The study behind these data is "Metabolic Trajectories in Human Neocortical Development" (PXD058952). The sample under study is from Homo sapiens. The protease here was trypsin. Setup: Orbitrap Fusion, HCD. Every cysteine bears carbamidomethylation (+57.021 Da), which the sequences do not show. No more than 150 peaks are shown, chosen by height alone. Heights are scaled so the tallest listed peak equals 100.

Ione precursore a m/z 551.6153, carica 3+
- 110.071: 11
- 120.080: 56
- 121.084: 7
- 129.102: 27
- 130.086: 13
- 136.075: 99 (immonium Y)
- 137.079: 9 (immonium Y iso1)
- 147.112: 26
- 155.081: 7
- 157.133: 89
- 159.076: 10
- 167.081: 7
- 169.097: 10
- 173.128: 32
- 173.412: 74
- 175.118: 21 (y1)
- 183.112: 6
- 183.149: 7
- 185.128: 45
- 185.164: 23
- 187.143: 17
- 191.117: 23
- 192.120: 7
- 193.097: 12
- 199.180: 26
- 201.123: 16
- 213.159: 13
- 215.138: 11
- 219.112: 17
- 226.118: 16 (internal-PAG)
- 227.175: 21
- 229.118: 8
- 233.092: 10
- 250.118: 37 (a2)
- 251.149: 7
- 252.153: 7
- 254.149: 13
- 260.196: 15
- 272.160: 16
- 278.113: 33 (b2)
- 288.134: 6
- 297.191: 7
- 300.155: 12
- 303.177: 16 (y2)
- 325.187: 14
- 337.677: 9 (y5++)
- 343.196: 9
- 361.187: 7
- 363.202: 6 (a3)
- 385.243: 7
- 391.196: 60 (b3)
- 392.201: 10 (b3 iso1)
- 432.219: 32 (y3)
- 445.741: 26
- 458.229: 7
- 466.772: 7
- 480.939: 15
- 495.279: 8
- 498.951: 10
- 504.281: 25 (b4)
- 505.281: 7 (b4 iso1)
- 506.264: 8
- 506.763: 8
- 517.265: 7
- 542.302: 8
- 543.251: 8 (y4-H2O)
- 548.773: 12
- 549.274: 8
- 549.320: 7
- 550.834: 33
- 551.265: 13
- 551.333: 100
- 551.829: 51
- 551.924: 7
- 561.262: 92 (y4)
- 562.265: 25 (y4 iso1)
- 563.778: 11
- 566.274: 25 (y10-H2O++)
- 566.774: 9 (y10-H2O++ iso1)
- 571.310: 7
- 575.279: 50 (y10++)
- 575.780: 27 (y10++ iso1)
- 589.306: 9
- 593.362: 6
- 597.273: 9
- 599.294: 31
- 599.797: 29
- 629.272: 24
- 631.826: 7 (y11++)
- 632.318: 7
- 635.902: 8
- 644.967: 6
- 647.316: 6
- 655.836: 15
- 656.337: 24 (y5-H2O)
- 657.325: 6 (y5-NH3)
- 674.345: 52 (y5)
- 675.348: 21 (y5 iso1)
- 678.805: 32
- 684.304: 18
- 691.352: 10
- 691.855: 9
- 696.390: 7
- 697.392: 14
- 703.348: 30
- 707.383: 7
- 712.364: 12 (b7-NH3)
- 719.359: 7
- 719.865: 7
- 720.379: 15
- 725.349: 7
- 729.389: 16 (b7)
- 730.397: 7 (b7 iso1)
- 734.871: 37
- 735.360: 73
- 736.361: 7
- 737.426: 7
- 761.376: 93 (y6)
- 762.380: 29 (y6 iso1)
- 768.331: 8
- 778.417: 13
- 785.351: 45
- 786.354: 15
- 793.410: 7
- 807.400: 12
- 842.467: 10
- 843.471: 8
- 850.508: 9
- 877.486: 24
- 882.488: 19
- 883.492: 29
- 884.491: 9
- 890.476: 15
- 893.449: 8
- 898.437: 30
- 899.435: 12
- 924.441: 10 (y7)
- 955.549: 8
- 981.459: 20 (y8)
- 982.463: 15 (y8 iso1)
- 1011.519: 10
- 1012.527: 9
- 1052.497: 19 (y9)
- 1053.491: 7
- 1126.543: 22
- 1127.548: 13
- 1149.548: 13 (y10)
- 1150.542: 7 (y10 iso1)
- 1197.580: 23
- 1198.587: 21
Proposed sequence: NYLLPAGYSLEEQR - 99%
Modified residues: none | Chemical formula: C74H113N19O24 | Mass error: +2.1 ppm | Matched intensity: 33% | Backbone bonds with an ion: 12 of 13 | Order not shown by the fragments: N1-Y2
Probable co-eluting peptide: ALSAIADLLTNEHER [z=3] - b2 185.128, b3 272.160, b4 343.196, y5 684.304, y6 785.351, y7 898.437, y8 1011.519, y9 1126.543, y10 1197.580